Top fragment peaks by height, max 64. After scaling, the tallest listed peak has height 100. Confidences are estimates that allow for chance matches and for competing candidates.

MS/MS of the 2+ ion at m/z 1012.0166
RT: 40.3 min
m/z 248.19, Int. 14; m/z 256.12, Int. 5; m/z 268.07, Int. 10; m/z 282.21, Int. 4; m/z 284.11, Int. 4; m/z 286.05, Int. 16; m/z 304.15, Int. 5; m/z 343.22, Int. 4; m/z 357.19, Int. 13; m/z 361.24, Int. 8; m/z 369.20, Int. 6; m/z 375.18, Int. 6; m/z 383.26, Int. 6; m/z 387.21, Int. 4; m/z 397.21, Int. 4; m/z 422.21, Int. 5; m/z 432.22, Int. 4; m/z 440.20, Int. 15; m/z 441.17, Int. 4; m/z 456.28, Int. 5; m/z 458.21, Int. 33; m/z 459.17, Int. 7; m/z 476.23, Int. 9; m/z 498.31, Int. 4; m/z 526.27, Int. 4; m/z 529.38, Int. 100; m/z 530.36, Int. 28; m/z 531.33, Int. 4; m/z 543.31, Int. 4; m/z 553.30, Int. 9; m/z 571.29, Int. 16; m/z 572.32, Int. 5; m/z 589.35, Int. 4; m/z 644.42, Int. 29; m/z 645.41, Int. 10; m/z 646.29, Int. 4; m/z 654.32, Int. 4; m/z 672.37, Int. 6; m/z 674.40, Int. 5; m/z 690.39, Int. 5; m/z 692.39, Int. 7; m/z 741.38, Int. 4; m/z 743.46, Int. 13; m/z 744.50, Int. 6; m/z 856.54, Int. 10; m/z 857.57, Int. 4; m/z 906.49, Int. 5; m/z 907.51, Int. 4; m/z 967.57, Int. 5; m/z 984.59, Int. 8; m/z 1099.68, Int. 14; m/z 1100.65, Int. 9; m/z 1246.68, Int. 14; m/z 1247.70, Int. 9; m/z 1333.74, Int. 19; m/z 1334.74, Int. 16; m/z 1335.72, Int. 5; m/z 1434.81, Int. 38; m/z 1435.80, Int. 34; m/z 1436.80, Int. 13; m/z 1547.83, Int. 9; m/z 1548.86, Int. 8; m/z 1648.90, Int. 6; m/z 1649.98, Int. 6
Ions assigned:
m/z 248.19: y2 +TK
m/z 361.24: y3 +I
m/z 432.22: y4 +A
m/z 529.38: y5 +P
m/z 644.42: y6 +D
m/z 743.46: y7 +V
m/z 856.54: y8 +L
m/z 984.59: y9 +Q
m/z 1099.68: y10 +D
m/z 1246.68: y11 +F
m/z 1333.74: y12 +S
m/z 1434.81: y13 +T
m/z 1547.83: y14 +I
m/z 1648.90: y15 +T
m/z 304.15: b3 +DST
m/z 375.18: b4 +A
m/z 476.23: b5 +T
m/z 589.35: b6 +I
m/z 690.39: b7 +T
m/z 343.22: y3-H2O
m/z 967.57: y9-NH3
m/z 286.05: b3-H2O
m/z 357.19: b4-H2O
m/z 458.21: b5-H2O
m/z 571.29: b6-H2O
m/z 672.37: b7-H2O
m/z 906.49: b9-H2O
m/z 530.36: y5 isotope
m/z 645.41: y6 isotope
m/z 744.50: y7 isotope
m/z 857.57: y8 isotope
m/z 1100.65: y10 isotope
m/z 1247.70: y11 isotope
m/z 1334.74: y12 isotope
m/z 1435.80: y13 isotope
m/z 1548.86: y14 isotope
m/z 1649.98: y15 isotope
Peptide call: DSTATITSFDQLVDPAITK (99%)
PTMs: none
Chemical formula: C88H143N21O33
Mass error: +1.4 ppm
Matched intensity: 78%
Residues the ladder does not order: D1-T3, T18-K19

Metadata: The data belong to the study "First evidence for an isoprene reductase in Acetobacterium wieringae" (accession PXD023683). Sample details: organism: enrichment culture (Acetobacterium wieringae and Comamonas sp.); material: cells; medium: H2/bicarbonate minimal medium; treatment: no isoprene; time: 10 days. The digest was prepared with trypsin. Recorded with HCD fragmentation (instrument: Orbitrap Fusion Lumos). Fragments were measured at unit resolution, so match them within 0.5 m/z.